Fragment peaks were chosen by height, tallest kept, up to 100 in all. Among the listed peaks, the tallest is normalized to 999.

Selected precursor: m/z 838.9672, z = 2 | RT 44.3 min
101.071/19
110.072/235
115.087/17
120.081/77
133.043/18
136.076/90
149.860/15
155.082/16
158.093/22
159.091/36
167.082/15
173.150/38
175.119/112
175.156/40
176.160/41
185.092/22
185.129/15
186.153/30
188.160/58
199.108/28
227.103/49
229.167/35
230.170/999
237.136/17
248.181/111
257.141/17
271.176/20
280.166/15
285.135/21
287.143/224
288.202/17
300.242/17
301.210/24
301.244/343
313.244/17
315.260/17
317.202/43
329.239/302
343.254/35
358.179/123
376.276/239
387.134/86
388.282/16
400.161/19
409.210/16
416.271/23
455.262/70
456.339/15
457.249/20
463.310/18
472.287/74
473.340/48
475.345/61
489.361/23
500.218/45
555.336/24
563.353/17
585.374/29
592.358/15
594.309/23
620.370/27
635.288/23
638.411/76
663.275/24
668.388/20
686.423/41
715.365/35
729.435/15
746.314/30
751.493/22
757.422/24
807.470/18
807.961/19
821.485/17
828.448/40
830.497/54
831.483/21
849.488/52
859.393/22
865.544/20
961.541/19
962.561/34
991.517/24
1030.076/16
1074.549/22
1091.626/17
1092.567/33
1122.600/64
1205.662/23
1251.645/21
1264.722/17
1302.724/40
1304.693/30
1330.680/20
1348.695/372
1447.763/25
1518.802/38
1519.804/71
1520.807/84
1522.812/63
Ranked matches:
1. [+229.1629]-VPEC[+57.0215]LYTLPSLR (0.99)
Monoisotopic mass: 1675.9170 Da
Share of listed intensity explained: 52%
Taxon: Homo sapiens
Ion assignments: intact tag (230.17), y11 (1348.70), a1 (301.24), b1 (329.24), y1 (175.12), immonium Y (136.08), internal PEC[+57.0215] (387.13), y4 (472.29), y4-NH3 (455.26), y9 (1122.60), y7 (849.49), internal PEC[+57.0215]L (500.22), y6 (686.42), b5 (828.45), b4 (715.37), y8 (962.56), b7 (1092.57), y5 (585.37), b3 (555.34), b6 (991.52), b8 (1205.66), b7-H2O (1074.55), y1-NH3 (158.09), y7-H2O (831.48), y10 (1251.65), y2-NH3 (271.18), y11-H2O (1330.68), immonium C(cam) (133.04), y2 (288.20)

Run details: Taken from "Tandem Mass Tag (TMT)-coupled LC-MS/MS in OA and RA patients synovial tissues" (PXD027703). The sample material stems from Homo sapiens. Sample details: run type: fraction series; material: synovial tissue; mixed groups: rheumatoid arthritis pools and osteoarthritis pools; extract: high pH reversed-phase peptide fraction. Cleaved with trypsin. Run on Q Exactive, fragmented with HCD.